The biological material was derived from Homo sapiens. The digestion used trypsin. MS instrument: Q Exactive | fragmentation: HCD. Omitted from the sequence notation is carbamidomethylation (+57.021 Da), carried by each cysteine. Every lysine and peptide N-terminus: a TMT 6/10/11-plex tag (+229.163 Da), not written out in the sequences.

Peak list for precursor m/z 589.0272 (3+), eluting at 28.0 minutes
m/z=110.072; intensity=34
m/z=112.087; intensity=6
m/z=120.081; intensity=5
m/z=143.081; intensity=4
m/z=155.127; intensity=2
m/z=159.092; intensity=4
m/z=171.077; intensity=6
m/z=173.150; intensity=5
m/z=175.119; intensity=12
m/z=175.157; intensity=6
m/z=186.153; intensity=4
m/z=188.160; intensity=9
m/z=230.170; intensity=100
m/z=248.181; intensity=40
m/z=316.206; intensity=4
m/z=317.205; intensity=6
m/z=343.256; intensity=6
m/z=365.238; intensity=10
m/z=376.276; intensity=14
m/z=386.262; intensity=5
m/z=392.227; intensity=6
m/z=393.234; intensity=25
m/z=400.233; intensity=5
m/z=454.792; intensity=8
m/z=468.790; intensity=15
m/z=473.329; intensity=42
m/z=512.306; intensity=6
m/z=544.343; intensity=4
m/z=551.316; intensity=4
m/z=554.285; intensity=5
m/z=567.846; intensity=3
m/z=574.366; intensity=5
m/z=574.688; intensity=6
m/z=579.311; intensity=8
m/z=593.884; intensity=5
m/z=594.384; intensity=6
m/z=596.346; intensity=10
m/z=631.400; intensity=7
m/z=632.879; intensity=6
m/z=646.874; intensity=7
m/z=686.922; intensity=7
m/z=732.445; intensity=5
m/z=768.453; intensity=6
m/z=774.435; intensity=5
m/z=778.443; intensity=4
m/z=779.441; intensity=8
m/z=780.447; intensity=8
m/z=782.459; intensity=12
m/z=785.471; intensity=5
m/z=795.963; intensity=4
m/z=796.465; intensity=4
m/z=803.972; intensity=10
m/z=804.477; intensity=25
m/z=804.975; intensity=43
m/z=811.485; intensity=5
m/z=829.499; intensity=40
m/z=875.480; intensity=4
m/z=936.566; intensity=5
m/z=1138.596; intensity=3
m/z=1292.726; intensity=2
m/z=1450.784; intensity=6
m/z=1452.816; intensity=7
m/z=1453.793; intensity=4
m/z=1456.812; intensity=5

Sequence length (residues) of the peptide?
The peptide has 9 residues.

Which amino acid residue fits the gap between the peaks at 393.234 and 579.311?
Observed difference: 186.077. Matching residue: tryptophan (W). Residue mass: 186.079.

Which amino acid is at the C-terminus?
Residue: lysine (K).

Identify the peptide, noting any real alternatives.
{"YWKPTGTPK": "99%"}

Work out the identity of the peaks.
{"whole tag": 230.170, "y2": 473.329, "y6": 829.499, "b1": 393.234, "b3++": 468.790, "y1": 376.276, "b6++": 596.346, "a1": 365.238, "b2": 579.311, "b7++": 646.874, "y8++": 686.922, "y4": 631.400, "y7++ 13C": 594.384, "y6-H2O": 811.485, "b3": 936.566, "y7++": 593.884, "y3": 574.366, "y5": 732.445, "y4++": 316.206, "a2": 551.316, "imm. W": 159.092, "b5++": 567.846, "b7": 1292.726}

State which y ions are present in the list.
y1, y2, y3, y4, y5, y6, y7 and y8.